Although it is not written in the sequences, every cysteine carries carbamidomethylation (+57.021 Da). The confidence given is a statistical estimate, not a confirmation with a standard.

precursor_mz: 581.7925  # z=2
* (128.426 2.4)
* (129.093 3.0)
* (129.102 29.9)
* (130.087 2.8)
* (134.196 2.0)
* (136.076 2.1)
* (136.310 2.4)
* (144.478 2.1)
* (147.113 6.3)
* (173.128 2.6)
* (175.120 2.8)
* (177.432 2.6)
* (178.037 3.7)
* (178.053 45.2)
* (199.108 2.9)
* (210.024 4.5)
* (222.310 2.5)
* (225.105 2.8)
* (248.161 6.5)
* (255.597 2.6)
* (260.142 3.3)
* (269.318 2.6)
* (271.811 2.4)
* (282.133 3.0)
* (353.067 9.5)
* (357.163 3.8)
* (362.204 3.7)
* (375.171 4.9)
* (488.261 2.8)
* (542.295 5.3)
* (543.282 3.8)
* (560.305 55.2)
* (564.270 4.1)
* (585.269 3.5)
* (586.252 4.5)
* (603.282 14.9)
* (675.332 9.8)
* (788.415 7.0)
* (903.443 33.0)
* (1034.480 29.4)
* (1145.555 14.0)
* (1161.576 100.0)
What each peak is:
* 147.113 = y1
* 248.161 = y2
* 362.204 = y3
* 560.305 = y5
* 675.332 = y6
* 788.415 = y7
* 903.443 = y8
* 1034.480 = y9
* 260.142 = b2
* 375.171 = b3
* 603.282 = b5
* 129.102 = y1-H2O
* 130.087 = y1-NH3
* 542.295 = y5-H2O
* 543.282 = y5-NH3
* 357.163 = b3-H2O
* 585.269 = b5-H2O
* 586.252 = b5-NH3
* 199.108 = internal PT
Leading candidate: KMDIDPTNTK 0.99
Calculated monoisotopic mass: 1161.5700 Da | Mass error: +0.4 ppm | Intensity explained: 51% | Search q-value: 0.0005 | Source protein: Actin-related protein 2 (Arp2, P45888) | Protein positions: 102-111 | Stretches of unproven order: P6-T7

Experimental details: This one is from Drosophila melanogaster. The study identifies proteins that bind Vha68-3 in Drosophila S2 cells. HA-tagged Vha68-3 was expressed and immunoprecipitated with anti-HA beads, and bound proteins were identified by label-free LC-MS/MS and compared with a control immunoprecipitation. Sample conditions: strain: S2 cell line; material: cells; extract: anti-HA immunoprecipitate, in-gel digest. The proteins underwent trypsin digestion. These spectra were measured on Orbitrap Fusion Lumos. These are deconvoluted peaks, so an ion of higher charge, the precursor included, can appear at its 1+ m/z.